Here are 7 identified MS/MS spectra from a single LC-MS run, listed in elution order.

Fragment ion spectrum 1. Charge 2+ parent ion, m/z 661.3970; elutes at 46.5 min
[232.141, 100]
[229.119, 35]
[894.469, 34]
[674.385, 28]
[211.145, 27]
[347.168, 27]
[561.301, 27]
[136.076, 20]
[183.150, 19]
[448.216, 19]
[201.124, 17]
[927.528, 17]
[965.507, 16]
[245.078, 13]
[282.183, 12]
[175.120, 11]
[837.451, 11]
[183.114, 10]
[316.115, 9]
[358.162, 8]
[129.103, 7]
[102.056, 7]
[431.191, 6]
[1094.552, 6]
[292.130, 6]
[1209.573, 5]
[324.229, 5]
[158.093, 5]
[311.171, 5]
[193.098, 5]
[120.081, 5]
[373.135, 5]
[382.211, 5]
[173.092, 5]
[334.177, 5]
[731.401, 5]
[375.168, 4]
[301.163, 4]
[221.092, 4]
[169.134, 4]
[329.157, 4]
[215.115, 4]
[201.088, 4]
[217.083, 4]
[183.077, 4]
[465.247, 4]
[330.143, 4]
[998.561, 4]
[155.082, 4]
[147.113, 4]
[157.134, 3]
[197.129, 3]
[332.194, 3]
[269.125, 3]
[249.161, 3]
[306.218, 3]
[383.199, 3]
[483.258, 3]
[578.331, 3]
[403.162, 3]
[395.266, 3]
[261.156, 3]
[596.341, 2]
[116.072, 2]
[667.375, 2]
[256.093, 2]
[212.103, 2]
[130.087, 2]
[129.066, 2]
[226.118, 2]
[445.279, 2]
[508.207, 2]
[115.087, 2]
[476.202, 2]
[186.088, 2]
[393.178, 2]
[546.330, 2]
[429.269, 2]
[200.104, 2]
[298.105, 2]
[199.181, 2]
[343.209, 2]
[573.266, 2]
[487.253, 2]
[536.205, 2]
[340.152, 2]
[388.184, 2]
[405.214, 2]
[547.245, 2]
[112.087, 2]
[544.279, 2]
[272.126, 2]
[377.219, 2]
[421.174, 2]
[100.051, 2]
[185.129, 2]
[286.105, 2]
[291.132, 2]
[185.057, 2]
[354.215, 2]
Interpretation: LPLAPVNATLANK (0.90)
Mods: none
Calculated mass: 1320.7765 Da
Intensity explained: 15%
Backbone bonds with an ion: 9 of 12
Peak assignments: 211.15 (b2) | 183.15 (a2) | 927.53 (y9) | 129.10 (y1-H2O) | 324.23 (b3) | 731.40 (y7) | 998.56 (y10) | 147.11 (y1) | 332.19 (y3) | 306.22 (b3-H2O) | 395.27 (b4) | 261.16 (y2) | 596.34 (y12-NH3 2+) | 130.09 (y1-NH3) | 445.28 (y4) | 546.33 (y5)

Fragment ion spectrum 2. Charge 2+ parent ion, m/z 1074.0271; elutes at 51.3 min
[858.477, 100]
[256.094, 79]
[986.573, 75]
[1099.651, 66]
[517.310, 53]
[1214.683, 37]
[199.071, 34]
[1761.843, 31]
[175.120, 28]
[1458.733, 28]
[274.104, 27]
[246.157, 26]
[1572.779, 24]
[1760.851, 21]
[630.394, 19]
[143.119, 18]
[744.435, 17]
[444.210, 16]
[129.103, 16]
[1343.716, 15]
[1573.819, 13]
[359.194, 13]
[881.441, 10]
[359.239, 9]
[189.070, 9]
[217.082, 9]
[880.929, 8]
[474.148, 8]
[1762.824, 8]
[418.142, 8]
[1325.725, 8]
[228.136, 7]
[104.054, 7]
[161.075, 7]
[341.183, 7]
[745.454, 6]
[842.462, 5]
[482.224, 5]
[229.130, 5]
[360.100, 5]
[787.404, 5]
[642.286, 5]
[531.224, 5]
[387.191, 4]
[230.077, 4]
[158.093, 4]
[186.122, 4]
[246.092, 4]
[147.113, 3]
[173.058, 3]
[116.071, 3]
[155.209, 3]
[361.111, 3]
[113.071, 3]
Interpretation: DTGIGMNDEDIKNNLGTIAR (0.99)
Mods: none
Calculated mass: 2146.0324 Da
Intensity explained: 86%
Backbone bonds with an ion: 17 of 19
Peak assignments: 858.48 (y8) | 256.09 (b3-H2O) | 986.57 (y9) | 1099.65 (y10) | 517.31 (y5) | 1214.68 (y11) | 199.07 (b2-H2O) | 1761.84 (y16 isotope) | 175.12 (y1) | 1458.73 (y13) | 274.10 (b3) | 246.16 (y2) | 1572.78 (y14) | 1760.85 (y16) | 630.39 (y6) | 744.44 (y7) | 444.21 (b5) | 1343.72 (y12) | 359.19 (a4) | 359.24 (y3) | 189.07 (int. GM) | 217.08 (b2) | 880.93 (y16 2+) | 474.15 (int. NDED) | 1325.73 (y12-H2O) | 228.14 (int. NL) | 104.05 (imm(M)) | 161.08 (int. GM-CO) | 229.13 (y2-NH3) | 360.10 (int. DED) | 387.19 (b4) | 230.08 (int. ND) | 158.09 (y1-NH3) | 246.09 (int. MN)

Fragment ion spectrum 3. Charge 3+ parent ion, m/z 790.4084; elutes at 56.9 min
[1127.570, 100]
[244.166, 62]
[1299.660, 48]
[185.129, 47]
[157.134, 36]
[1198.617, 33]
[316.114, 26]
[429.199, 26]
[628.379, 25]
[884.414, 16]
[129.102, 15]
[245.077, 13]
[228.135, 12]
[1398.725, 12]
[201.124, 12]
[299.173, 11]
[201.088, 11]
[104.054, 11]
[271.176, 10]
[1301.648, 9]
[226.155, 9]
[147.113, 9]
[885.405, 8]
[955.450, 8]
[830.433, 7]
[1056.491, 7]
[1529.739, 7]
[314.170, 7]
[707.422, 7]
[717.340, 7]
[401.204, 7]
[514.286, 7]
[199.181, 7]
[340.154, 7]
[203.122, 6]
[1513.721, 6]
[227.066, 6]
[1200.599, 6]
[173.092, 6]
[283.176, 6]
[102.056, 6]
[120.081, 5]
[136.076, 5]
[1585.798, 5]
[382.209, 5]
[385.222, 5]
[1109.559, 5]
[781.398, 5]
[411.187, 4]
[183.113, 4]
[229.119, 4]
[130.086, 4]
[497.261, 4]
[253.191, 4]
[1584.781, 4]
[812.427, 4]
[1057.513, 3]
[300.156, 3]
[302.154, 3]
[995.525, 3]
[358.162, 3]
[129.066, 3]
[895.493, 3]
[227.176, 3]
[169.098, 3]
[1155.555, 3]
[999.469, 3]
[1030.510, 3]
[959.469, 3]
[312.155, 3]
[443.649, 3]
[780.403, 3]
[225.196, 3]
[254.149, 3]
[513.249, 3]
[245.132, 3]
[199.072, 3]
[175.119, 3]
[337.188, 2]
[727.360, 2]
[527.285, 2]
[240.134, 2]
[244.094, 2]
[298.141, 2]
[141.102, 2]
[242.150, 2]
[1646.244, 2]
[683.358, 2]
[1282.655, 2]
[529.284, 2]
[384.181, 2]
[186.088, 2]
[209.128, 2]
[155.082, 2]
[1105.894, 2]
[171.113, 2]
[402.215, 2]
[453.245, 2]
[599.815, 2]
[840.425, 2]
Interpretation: LAEDIAGGLMVTAPAESDLRDPK (0.99)
Mods: none
Calculated mass: 2368.1944 Da
Intensity explained: 74%
Backbone bonds with an ion: 15 of 22
Peak assignments: 1127.57 (y10) | 244.17 (y2) | 1299.66 (y12) | 185.13 (b2) | 157.13 (a2) | 1198.62 (y11) | 316.11 (int. AED) | 429.20 (b4) | 628.38 (y5) | 129.10 (y1-H2O) | 245.08 (int. ED) | 228.14 (int. GGL) | 1398.73 (y13) | 201.12 (int. VT) | 299.17 (int. IAGG) | 201.09 (int. AE) | 104.05 (imm(M)) | 226.16 (y2-H2O) | 147.11 (y1) | 830.43 (y7) | 1529.74 (y14) | 314.17 (b3) | 401.20 (a4) | 227.07 (int. ED-H2O) | 173.09 (int. TA) | 102.06 (imm(E)) | 385.22 (int. DLR) | 1109.56 (y10-H2O) | 411.19 (b4-H2O) | 183.11 (int. VT-H2O) | 229.12 (int. DI) | 130.09 (y1-NH3) | 812.43 (y7-H2O) | 300.16 (int. DIA) | 302.15 (int. GLM) | 358.16 (int. EDI) | 129.07 (int. AG) | 169.10 (int. AP) | 1030.51 (y9) | 959.47 (y8) | 245.13 (int. LM) | 727.36 (b8) | 240.13 (int. APA) | 298.14 (int. PAE) | 141.10 (int. AP-CO) | 242.15 (int. IAG) | 186.09 (int. AGG) | 155.08 (int. TA-H2O) | 171.11 (int. GL) | 599.82 (y11 2+)

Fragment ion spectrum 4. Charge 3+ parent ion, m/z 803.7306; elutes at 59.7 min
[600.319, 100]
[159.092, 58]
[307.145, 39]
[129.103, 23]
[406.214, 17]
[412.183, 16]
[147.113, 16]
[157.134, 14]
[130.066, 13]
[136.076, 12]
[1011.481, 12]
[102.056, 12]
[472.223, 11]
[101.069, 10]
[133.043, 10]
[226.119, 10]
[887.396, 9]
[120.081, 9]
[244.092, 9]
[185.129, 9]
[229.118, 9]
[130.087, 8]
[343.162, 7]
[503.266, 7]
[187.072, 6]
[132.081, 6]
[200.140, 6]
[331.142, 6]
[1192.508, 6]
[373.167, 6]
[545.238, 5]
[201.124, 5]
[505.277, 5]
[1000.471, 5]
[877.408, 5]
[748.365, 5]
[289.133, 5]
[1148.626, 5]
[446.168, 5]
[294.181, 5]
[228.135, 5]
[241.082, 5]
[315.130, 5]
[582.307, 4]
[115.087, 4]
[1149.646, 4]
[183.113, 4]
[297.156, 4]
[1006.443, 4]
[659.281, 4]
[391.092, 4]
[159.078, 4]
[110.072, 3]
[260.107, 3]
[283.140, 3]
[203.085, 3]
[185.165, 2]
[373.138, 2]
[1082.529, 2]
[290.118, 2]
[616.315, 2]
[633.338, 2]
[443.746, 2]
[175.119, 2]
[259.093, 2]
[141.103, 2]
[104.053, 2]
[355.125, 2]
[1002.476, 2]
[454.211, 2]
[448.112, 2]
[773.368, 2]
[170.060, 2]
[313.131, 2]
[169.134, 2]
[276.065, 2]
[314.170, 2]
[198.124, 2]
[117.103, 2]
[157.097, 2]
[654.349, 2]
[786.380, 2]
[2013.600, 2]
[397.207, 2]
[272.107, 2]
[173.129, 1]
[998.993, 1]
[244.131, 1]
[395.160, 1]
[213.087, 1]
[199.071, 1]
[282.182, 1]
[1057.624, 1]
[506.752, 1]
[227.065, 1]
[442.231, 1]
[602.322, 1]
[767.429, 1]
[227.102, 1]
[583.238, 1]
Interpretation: MAQDVNLDLVEVAPQADPPVC(+57.02)K (0.99)
Mods: carbamidomethylation on C21
Calculated mass: 2408.1716 Da
Intensity explained: 51%
Backbone bonds with an ion: 15 of 21
Peak assignments: 600.32 (y5) | 307.15 (y2) | 129.10 (y1-H2O) | 406.21 (y3) | 412.18 (int. PQAD) | 147.11 (y1) | 1011.48 (y9) | 102.06 (imm(E)) | 133.04 (imm(C(cam))) | 887.40 (b8) | 130.09 (y1-NH3) | 343.16 (int. QDV) | 503.27 (y4) | 331.14 (b3) | 545.24 (b5) | 1000.47 (b9) | 289.13 (y2-H2O) | 446.17 (b4) | 294.18 (int. PPV) | 315.13 (int. AQD) | 582.31 (y11-H2O 2+) | 297.16 (int. APQ) | 659.28 (b6) | 203.09 (b2) | 1082.53 (y10) | 290.12 (y2-NH3) | 104.05 (imm(M)) | 454.21 (int. PPVC(+57.02)) | 313.13 (b3-H2O) | 786.38 (y7) | 397.21 (int. EVAP) | 442.23 (int. DVNL)
Apparently also in the isolation window: AIEFPESAAETLPNAVLYDKTK, 3+, precursor 803.09. Ions: 185.13 (b2) | 314.17 (b3) | 654.35 (y5) | 767.43 (y6) | 1148.63 (y10)

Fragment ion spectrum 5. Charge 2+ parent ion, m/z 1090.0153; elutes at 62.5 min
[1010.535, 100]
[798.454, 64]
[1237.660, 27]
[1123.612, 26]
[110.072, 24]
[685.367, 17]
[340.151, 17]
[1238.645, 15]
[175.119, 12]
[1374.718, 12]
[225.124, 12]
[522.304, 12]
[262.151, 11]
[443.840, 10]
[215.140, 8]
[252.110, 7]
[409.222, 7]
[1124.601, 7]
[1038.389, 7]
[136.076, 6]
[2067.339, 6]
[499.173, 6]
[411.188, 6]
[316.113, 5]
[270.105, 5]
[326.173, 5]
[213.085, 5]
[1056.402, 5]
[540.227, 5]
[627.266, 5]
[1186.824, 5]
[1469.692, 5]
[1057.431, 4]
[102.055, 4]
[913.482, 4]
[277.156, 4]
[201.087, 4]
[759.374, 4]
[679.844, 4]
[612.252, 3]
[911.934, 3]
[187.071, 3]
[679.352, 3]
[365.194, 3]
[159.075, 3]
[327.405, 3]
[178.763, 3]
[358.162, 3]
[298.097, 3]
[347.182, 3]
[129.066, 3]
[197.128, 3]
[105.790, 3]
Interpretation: ELDAESC(+57.02)HNLPDLYLFSR (0.99)
Mods: carbamidomethylation on C7
Calculated mass: 2178.0052 Da
Intensity explained: 84%
Backbone bonds with an ion: 12 of 17
Peak assignments: 1010.54 (y8) | 798.45 (y6) | 1237.66 (y10) | 1123.61 (y9) | 110.07 (imm(H)) | 685.37 (y5) | 340.15 (b3-H2O) | 175.12 (y1) | 1374.72 (y11) | 225.12 (b2-H2O) | 522.30 (y4) | 262.15 (y2) | 215.14 (a2) | 252.11 (int. HN) | 409.22 (y3) | 1038.39 (b9-H2O) | 136.08 (imm(Y)) | 499.17 (int. SC(+57.02)HN) | 411.19 (b4-H2O) | 316.11 (int. DAE) | 326.17 (int. LPD) | 213.09 (int. PD) | 1056.40 (b9) | 540.23 (b5-H2O) | 627.27 (b6-H2O) | 102.06 (a1) | 913.48 (y7) | 277.16 (int. LY) | 201.09 (int. AE) | 759.37 (y12-NH3 2+) | 187.07 (int. DA) | 679.35 (y11-NH3 2+) | 365.19 (int. HNL) | 358.16 (b3) | 298.10 (int. C(+57.02)H)

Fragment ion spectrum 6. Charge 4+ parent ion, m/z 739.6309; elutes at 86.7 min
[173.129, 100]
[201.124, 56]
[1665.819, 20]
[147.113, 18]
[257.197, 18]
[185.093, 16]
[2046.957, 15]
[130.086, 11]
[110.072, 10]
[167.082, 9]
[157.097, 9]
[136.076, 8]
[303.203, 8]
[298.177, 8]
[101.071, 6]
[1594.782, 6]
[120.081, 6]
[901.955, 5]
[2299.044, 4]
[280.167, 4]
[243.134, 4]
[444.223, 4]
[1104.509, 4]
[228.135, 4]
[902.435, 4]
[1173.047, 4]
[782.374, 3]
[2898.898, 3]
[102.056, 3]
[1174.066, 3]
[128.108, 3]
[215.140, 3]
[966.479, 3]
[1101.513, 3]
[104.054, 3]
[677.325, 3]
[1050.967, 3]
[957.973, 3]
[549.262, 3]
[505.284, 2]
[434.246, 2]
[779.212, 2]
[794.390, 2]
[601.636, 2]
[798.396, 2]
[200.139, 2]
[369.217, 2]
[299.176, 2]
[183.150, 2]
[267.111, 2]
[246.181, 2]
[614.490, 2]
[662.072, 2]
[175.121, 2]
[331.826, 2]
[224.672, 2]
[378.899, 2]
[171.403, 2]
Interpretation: TVLPSIANLDEHAASEVFRAEAEAMGVK (0.90)
Mods: none
Calculated mass: 2954.4808 Da
Intensity explained: 78%
Backbone bonds with an ion: 12 of 27
Peak assignments: 173.13 (a2) | 201.12 (b2) | 1665.82 (y16) | 147.11 (y1) | 185.09 (int. PS) | 2046.96 (y19) | 130.09 (y1-NH3) | 110.07 (imm(H)) | 167.08 (int. PS-H2O) | 157.10 (int. GV) | 303.20 (y3) | 298.18 (int. LPS) | 1594.78 (y15) | 120.08 (imm(F)) | 901.96 (y17 2+) | 280.17 (int. LPS-H2O) | 444.22 (y9-H2O 2+) | 228.14 (int. NL) | 1173.05 (y22 2+) | 782.37 (y22 3+) | 102.06 (imm(E)) | 966.48 (y18 2+) | 104.05 (imm(M)) | 957.97 (y18-NH3 2+) | 505.28 (y5) | 434.25 (y4) | 601.64 (y17 3+) | 200.14 (int. NL-CO) | 267.11 (int. EH) | 246.18 (y2)

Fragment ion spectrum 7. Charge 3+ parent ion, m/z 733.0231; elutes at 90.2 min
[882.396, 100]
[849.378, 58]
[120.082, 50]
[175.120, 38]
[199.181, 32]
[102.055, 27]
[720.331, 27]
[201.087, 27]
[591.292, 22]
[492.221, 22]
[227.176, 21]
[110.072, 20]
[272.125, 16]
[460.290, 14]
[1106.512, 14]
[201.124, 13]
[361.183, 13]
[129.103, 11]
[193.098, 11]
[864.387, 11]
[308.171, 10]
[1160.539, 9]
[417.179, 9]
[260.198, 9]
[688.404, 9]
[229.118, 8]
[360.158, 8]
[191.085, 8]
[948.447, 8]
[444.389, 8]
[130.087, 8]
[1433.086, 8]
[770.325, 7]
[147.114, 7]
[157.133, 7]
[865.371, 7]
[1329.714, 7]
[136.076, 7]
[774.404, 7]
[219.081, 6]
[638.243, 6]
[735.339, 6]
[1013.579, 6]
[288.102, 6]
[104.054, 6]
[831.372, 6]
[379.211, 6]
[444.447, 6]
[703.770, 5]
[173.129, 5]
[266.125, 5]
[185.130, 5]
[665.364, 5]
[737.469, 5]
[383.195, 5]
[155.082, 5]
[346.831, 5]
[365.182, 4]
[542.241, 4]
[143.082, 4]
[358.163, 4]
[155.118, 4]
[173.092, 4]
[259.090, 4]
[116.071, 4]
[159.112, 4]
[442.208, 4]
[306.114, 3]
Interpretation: IIEGPFDTFAGTVEEVMADR (0.90)
Mods: none
Calculated mass: 2196.0409 Da
Intensity explained: 44%
Backbone bonds with an ion: 9 of 19
Peak assignments: 849.38 (y7) | 120.08 (imm(F)) | 175.12 (y1) | 199.18 (a2) | 102.06 (imm(E)) | 720.33 (y6) | 591.29 (y5) | 492.22 (y4) | 227.18 (b2) | 1106.51 (y10) | 361.18 (y3) | 1160.54 (y11-NH3) | 417.18 (int. GPFD) | 360.16 (int. PFD) | 948.45 (y8) | 104.05 (imm(M)) | 831.37 (y7-H2O) | 358.16 (int. VEE)

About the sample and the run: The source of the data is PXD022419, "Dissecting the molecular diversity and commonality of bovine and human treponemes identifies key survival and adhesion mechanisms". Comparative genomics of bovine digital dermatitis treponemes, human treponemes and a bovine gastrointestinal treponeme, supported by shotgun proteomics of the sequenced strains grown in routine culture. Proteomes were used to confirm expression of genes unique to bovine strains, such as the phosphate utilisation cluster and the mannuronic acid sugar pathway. Experimental condition: material: cell pellet. The peptides result from digestion with trypsin. Spectra were acquired on Q Exactive.